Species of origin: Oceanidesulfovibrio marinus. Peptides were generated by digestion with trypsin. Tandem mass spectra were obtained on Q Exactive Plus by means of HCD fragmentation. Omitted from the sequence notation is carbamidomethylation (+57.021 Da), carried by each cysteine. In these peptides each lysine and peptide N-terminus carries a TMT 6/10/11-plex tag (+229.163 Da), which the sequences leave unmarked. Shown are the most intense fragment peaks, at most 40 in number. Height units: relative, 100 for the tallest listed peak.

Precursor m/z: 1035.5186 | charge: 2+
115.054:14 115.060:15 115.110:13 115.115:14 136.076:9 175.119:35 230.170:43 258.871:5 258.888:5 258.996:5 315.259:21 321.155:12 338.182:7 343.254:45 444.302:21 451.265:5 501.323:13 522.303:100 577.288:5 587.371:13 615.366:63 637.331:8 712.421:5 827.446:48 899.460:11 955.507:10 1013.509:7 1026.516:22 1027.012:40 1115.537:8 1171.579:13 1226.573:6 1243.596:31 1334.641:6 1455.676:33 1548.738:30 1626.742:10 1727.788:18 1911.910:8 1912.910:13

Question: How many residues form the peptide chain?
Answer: 16 amino acid residues.

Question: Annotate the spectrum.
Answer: y1 175.12, y2 338.18, y3 451.27, y4 522.30, y5 637.33, y7 899.46, y9 1115.54, y10 1243.60, y12 1455.68, y14 1626.74, y15 1727.79, b1 343.25, b2 444.30, b3 501.32, b4 615.37, b5 712.42, b6 827.45, b7 955.51, b9 1171.58, b10 1334.64, b12 1548.74, y2-NH3 321.16, y10-NH3 1226.57, a1 315.26, a4 587.37, p-H2O++ 1026.52, p-NH3++ 1027.01, imm. Y 136.08, intact tag 230.17

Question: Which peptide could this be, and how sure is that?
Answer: LTGNPDQSEYVDALYR [0.99]

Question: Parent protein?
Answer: Chemotaxis protein CheA (E8L03_05850, A0ABX6ND03), residues 398 to 413.

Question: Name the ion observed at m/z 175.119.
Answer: The peak at m/z 175.119 belongs to y1, i.e. the last residue (R), charge 1+.